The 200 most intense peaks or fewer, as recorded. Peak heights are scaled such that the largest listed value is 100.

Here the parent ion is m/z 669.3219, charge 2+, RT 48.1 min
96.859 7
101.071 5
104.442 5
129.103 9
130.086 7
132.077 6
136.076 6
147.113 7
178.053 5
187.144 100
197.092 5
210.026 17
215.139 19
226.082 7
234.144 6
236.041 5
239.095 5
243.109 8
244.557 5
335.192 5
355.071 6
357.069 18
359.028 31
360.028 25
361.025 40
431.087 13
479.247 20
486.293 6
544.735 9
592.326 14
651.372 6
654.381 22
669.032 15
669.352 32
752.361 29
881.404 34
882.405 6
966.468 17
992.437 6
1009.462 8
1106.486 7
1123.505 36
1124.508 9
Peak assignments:
147.11: y1 +K
234.14: y2 +S
335.19: y3 +T
479.25: y5 +GS
592.33: y6 +L
752.36: y7 +C(+57.02)
881.40: y8 +E
1009.46: y9 +Q
1123.51: y10 +N
215.14: b2 +TL
129.10: y1-H2O
130.09: y1-NH3
992.44: y9-NH3
1106.49: y10-NH3
187.14: a2
243.11: internal-NQ
101.07: Q immonium
882.41: y8 isotope
1124.51: y10 isotope
Top candidate: TLNQEC(+57.02)LGSTSK - 0.99
Mods: carbamidomethylation on C6
Precursor mass error: -0.0 ppm
Cleavages seen: 9 of 11
Precursor neutral mass: 1336.629 Da
Order not fixed by the main ion series: T1-L2, G8-S9

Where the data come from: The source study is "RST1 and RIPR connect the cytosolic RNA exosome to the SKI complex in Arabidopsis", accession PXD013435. Derived from Arabidopsis thaliana. Co-immunoprecipitation proteomics in Arabidopsis flower buds to identify partners of the cytosolic RNA exosome. GFP-tagged RST1, RIPR, RRP41, RRP45B/CER7 and RRP45A were used as baits, compared with control IPs (wild type or free GFP with anti-GFP antibodies, and anti-HA IPs). Recorded for this sample: strain: Col-0; material: flower buds. Digested with trypsin. The measurements were made on Q Exactive.